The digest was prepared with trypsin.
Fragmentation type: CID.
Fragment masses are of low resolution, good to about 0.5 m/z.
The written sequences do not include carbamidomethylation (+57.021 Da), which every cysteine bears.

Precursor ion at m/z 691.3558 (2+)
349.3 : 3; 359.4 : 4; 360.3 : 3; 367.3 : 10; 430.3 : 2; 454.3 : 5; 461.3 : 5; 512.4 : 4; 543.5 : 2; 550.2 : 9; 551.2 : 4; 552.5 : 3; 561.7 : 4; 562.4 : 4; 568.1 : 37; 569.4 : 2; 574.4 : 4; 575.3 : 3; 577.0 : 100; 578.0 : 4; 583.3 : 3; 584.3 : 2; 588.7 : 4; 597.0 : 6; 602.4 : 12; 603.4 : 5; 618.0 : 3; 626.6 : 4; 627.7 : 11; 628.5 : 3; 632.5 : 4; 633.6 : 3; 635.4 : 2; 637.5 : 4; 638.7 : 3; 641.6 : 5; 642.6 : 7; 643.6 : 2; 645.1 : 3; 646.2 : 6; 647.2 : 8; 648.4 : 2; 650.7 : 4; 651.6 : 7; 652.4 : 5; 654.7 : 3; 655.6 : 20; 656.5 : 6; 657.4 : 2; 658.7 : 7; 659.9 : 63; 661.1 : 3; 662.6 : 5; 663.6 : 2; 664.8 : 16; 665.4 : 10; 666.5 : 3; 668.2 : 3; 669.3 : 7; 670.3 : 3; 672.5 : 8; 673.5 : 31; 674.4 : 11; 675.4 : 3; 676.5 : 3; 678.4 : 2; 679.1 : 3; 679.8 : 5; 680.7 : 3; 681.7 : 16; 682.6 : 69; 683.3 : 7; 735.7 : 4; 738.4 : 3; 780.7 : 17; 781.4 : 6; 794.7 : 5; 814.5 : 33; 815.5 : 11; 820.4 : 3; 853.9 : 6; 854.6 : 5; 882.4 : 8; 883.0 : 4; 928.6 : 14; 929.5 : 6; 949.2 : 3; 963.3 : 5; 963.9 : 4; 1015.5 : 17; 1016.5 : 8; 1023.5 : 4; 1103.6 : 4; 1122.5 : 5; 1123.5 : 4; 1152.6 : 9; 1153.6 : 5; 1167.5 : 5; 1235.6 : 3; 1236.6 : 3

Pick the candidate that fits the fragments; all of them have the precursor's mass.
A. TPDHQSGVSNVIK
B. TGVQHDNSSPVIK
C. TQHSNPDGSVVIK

Answer: C

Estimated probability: 99%
Fragment assignments: 577.0 (y11^2); 682.6 (parent-H2O^2); 568.1 (b5 or y11-H2O^2); 814.5 (y8); 1015.5 (y10); 928.6 (y9); 602.4 (y6); 815.5 (y8 M+1); 367.3 (b3); 665.4 (b6); 1152.6 (y11); 550.2 (b5-H2O); 647.2 (b6-H2O); 1016.5 (y10 M+1); 929.5 (y9 M+1); 603.4 (y6 M+1); 1153.6 (y11 M+1); 1122.5 (b11); 454.3 (b4); 1123.5 (b11 M+1); 1023.5 (b10); 1235.6 (b12); 820.4 (b8-NH3); 1236.6 (b12 M+1); 666.5 (b6 M+1); 349.3 (b3-H2O)